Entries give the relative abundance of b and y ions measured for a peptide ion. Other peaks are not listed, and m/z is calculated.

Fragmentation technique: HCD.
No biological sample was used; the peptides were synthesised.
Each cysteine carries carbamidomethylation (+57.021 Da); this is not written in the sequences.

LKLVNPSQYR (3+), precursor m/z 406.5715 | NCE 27
175.119 120 y1
242.186 160 b2
284.694 50 b5^2+
325.666 929 y5^2+
333.221 50 b6^2+
338.182 240 y2
355.270 70 b3
376.737 20 b7^2+
382.688 20 y6^2+
454.339 170 b4
466.241 999 y3
552.812 100 y9^2+
553.273 719 y4
568.382 250 b5
650.326 819 y5
764.369 60 y6
863.437 30 y7

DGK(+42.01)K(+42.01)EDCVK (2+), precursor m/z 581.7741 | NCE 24
147.113 230 y1
246.181 60 y2
343.161 539 b3
406.212 100 y3
410.697 40 y6^2+
495.750 400 y7^2+
513.267 160 b4
521.239 260 y4
524.261 170 y8^2+
642.309 50 b5
650.281 589 y5
757.336 30 b6
820.387 999 y6
917.367 10 b7
990.492 10 y7
1016.435 80 b8

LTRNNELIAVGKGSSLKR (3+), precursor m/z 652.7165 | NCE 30
175.119 230 y1
186.124 210 b3^2+
215.139 10 b2
303.214 20 y2
324.195 60 y6^2+
364.688 180 b6^2+
371.240 20 b3
388.243 160 y7^2+
416.298 20 y3
416.754 300 y8^2+
421.230 260 b7^2+
466.288 240 y9^2+
477.772 170 b8^2+
501.806 230 y10^2+
503.330 50 y4
513.291 120 b9^2+
558.348 70 y11^2+
562.825 10 b10^2+
590.362 110 y5
599.326 30 b5
614.890 30 y12^2+
647.383 999 y6
655.383 10 b12^2+
683.894 50 b13^2+
727.410 20 b14^2+
728.369 320 b6
775.478 180 y7
793.455 30 y15^2+
832.500 849 y8
841.453 579 b7
891.515 90 b17^2+
931.568 260 y9
954.537 230 b8
1002.605 320 y10
1025.574 410 b9
1115.690 60 y11
1124.642 170 b10
1181.664 100 b11
1309.759 10 b12

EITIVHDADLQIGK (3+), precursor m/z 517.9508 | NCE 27
147.113 20 y1
204.134 100 y2
243.134 50 b2
279.684 10 y5^2+
317.218 90 y3
445.277 60 y4
498.759 450 y9^2+
548.293 999 y10^2+
558.361 80 y5
604.835 380 y11^2+
655.359 859 y12^2+
673.388 50 y6
711.901 20 y13^2+
744.425 40 y7
859.452 130 y8
996.511 50 y9
1095.579 20 y10

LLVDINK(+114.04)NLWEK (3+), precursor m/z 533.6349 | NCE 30
147.113 430 y1
227.175 899 b2
276.155 380 y2
441.271 140 b4
462.235 460 y3
523.275 270 y7^2+
575.319 210 y4
579.817 420 y8^2+
637.330 400 y9^2+
686.865 999 y10^2+
689.362 460 y5
743.407 460 y11^2+
931.500 290 y6
1045.542 410 y7
1158.627 100 y8
1273.654 210 y9

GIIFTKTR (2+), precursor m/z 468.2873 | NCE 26
171.113 170 b2
175.119 30 y1
276.167 50 y2
284.197 190 b3
326.692 220 y5^2+
383.235 719 y6^2+
404.262 110 y3
431.265 20 b4
439.777 30 y7^2+
505.309 460 y4
532.313 20 b5
652.378 999 y5
765.462 529 y6

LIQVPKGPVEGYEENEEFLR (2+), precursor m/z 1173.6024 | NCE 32
175.119 49 y1
227.175 158 b2
355.234 999 b3
435.271 49 y3
454.302 171 b4
551.355 12 b5
564.314 49 y4
736.472 73 b7
807.400 24 y6
834.381 49 y14^2+
898.429 61 y15^2+
936.442 24 y7
946.955 877 y16^2+
996.489 122 y17^2+
1060.518 49 y18^2+
1065.485 61 y8
1228.548 12 y9
1285.570 122 y10
1414.612 49 y11
1610.733 61 y13
1667.755 85 y14
1892.902 85 y16

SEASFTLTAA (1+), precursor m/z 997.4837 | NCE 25
288.119 279 b3
375.151 229 b4
476.271 262 y5
623.267 770 b6
736.351 999 b7
837.399 835 b8
908.436 786 b9

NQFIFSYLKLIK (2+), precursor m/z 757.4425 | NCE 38
147.113 130 y1
243.109 999 b2
260.197 100 y2
373.281 100 y3
390.177 589 b3
501.376 170 y4
503.261 30 b4
506.315 20 y8^2+
614.460 70 y5
777.523 50 y6
864.555 130 y7
1011.624 220 y8
1124.708 90 y9
1254.688 10 b10
1271.776 70 y10

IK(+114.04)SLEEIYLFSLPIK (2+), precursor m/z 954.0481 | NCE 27
147.113 50 y1
356.229 360 b2
357.250 549 y3
443.261 200 b3
470.334 90 y4
556.345 110 b4
557.366 170 y5
685.388 110 b5
704.434 170 y6
814.430 120 b6
817.518 150 y7
897.506 430 y14^2+
927.515 230 b7
980.582 340 y8
1090.578 110 b8
1093.666 220 y9
1203.662 100 b9
1222.708 280 y10
1350.730 100 b10
1351.751 370 y11
1437.762 70 b11
1464.835 260 y12
1550.846 70 b12
1551.867 999 y13

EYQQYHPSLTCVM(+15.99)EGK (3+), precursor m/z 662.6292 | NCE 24
293.113 60 b2
370.159 80 y6^2+
420.683 80 y7^2+
480.212 140 y4
569.268 230 y10^2+
579.281 150 y5
637.797 350 y11^2+
719.329 769 y12^2+
739.311 390 y6
783.358 999 y13^2+
840.359 190 y7
847.387 599 y14^2+
849.353 60 b6
953.443 90 y8
1137.528 340 y10

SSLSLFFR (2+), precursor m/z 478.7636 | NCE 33
175.071 130 b2
175.119 110 y1
288.155 30 b3
322.187 70 y2
375.187 30 b4
469.256 270 y3
582.340 290 y4
669.372 999 y5
782.456 370 y6
869.488 60 y7

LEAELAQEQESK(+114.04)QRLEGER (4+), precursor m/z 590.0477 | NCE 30
175.119 60 y1
243.134 619 b2
314.171 350 b3
361.183 70 y3
380.209 30 y6^2+
443.214 130 b4
444.238 100 y7^2+
490.226 10 y4
556.298 90 b5
565.307 80 y8^2+
577.619 60 y13^3+
601.298 130 y14^3+
603.310 20 y5
608.823 460 y9^2+
627.335 70 b6
638.992 190 y15^3+
673.345 569 y10^2+
682.007 60 y16^3+
705.686 160 y17^3+
728.357 60 b18^3+
737.374 799 y11^2+
748.700 20 y18^3+
755.393 40 b7
801.895 999 y12^2+
865.924 789 y13^2+
884.436 140 b8
901.443 949 y14^2+
957.985 370 y15^2+
1022.506 60 y16^2+